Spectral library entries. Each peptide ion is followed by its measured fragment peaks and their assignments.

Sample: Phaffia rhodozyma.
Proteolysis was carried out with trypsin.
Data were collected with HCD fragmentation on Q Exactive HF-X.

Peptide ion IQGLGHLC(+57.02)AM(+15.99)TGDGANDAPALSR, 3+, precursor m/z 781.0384
119.729 7
120.081 8
131.118 27
136.076 6
175.119 31 y1
178.499 7
178.663 8
186.087 7 internal-QG
200.543 6
217.158 19
225.123 16 b2-NH3
226.371 9
230.077 11 internal-ND
242.150 33 b2
257.532 7
262.150 15 y2
272.166 8 y5 2+
299.171 18 b3
342.877 10
342.957 7
375.234 9 y3
402.346 7
478.030 7
478.275 8
494.185 7
543.325 100 y5
579.559 8
582.292 9
606.335 7 b6
614.361 64 y6
709.341 9
713.132 7
715.136 6
715.380 7
715.509 7
719.415 8 b7
729.388 40 y7
738.377 18
764.341 8
837.445 10
843.432 55 y8
879.445 11 b8
902.429 7
914.467 15 y9
938.488 13
950.481 12 b9
971.491 31 y10
1018.474 7
1041.970 8 y21-NH3 2+
1050.474 7 y21 2+
1050.980 13 y21 2+ isotope
1086.512 12 y11
1097.508 12
1129.473 10
1143.536 16 y12
1181.724 7
1182.617 8
1244.591 7 y13
1604.228 11
1608.607 8
1609.621 9
2310.814 10
2317.052 8
2318.481 8
Confidence: very strong, 99%